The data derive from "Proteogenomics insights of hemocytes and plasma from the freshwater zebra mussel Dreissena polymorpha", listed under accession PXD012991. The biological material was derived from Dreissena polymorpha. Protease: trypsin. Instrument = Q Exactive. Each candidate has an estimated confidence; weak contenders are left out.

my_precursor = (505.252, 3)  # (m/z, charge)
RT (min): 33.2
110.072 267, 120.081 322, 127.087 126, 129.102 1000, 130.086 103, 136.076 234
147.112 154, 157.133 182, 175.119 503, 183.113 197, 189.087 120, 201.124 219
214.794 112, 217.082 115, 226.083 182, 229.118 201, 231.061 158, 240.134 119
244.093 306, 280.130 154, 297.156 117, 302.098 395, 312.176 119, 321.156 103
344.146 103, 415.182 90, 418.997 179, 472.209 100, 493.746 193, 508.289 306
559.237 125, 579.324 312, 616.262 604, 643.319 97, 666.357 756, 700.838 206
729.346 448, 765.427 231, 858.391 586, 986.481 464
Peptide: LDDAIKEIGSC[Carbamidomethyl]HR (prob. 99%)
Mods: carbamidomethylation on C11; Elemental formula: C62H104N20O22S; Calculated monoisotopic mass: 1512.7355 Da; Share of listed intensity explained: 47%; Cleavages seen: 12 of 12; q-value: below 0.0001; Residues the ladder does not order: none
Ion assignments: 616.262 (y5), 858.391 (y7), 175.119 (y1), 986.481 (y8), 729.346 (y6), 302.098 (int. DDA), 110.072 (immonium H), 201.124 (a2), 700.838 (y12(2+)), 229.118 (b2), 493.746 (y8(2+)), 231.061 (int. DD), 559.237 (y4), 312.176 (y2), 344.146 (b3), 472.209 (y3), 643.319 (y11(2+)), 415.182 (b4)